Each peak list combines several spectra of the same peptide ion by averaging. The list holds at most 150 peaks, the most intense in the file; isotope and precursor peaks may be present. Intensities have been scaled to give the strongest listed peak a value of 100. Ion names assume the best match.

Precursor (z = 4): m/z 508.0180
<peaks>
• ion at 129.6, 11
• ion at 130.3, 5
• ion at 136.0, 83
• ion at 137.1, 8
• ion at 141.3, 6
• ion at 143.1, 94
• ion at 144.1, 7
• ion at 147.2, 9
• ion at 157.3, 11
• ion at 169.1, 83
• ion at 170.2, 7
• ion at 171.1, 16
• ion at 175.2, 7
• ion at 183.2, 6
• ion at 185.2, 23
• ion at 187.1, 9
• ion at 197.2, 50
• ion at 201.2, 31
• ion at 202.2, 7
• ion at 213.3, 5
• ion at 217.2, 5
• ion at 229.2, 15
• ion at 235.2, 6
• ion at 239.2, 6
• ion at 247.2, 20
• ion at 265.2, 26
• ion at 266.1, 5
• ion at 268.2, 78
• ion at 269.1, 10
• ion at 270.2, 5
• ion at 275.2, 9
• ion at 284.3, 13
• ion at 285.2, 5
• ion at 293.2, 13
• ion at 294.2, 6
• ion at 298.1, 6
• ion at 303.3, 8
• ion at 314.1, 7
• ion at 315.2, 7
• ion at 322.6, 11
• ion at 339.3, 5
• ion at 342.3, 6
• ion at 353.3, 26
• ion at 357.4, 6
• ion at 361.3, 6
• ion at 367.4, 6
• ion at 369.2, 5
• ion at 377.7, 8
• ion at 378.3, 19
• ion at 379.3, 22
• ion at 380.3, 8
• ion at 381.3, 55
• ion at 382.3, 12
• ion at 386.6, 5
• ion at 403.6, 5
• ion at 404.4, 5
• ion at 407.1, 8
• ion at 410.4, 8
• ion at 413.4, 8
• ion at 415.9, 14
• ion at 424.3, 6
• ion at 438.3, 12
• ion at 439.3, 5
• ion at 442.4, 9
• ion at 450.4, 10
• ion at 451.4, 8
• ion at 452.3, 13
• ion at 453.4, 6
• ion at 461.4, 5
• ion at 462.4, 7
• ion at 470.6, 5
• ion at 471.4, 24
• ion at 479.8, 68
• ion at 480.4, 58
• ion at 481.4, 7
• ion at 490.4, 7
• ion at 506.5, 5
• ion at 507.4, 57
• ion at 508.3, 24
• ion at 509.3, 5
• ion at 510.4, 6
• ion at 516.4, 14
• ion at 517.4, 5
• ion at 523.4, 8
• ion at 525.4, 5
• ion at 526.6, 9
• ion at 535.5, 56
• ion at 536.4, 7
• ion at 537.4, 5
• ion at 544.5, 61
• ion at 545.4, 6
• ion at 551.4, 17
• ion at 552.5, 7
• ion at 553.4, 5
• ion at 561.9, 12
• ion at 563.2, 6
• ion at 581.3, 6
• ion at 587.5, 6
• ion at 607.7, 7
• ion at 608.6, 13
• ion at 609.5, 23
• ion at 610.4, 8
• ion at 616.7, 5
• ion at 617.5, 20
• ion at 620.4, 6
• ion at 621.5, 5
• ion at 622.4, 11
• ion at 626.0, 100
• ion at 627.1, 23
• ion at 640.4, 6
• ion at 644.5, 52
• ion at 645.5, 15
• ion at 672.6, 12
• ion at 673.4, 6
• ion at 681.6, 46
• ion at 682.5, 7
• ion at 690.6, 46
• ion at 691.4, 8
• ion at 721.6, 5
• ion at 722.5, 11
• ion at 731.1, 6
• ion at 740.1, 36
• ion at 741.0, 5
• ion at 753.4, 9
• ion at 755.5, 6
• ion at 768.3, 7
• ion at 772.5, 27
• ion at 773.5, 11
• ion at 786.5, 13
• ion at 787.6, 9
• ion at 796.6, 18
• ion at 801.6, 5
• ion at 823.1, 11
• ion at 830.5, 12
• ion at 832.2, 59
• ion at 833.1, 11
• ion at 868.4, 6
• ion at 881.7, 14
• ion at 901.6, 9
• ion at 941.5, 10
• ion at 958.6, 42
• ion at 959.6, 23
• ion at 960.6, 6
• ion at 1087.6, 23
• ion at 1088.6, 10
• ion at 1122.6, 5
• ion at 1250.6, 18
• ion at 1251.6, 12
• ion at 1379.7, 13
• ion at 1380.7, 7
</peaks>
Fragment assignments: 626.0: y10++; 143.1: a2; 136.0: immonium Y; 268.2: b3; 479.8: y8++; 544.5: y9++; 832.2: y14++; 644.5: y5; 681.6: y11-H2O++; 690.6: y11++; 958.6: y8; 740.1: y12++; 772.5: y6; 959.6: y8 isotope; 1087.6: y9; 796.6: y13++; 1250.6: y10; 551.4: b6; 171.1: b2; 645.5: y5 isotope; 881.7: y15++; 1379.7: y11; 438.3: b5; 1251.6: y10 isotope; 773.5: y6 isotope; 823.1: y14-H2O++; 1088.6: y9 isotope; 450.4: y3; 941.5: y8-NH3; 901.6: y7; 147.2: y1; 410.4: a5; 523.4: a6; 303.3: y2; 490.4: y4-NH3; 1380.7: y11 isotope; 552.5: b6 isotope; 755.5: y6-NH3; 367.4: b4
Proposed peptide: GLPVALVEYEGEQHGFRK
Est. probability: 0.99
Monoisotopic mass: 2028.0429 Da
Matched intensity: 45%
Bonds covered: 15 of 17

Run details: Organism of origin: Zea mays. The experiment used HCD for fragmentation. Fragments were measured at unit resolution, so match them within 0.5 m/z.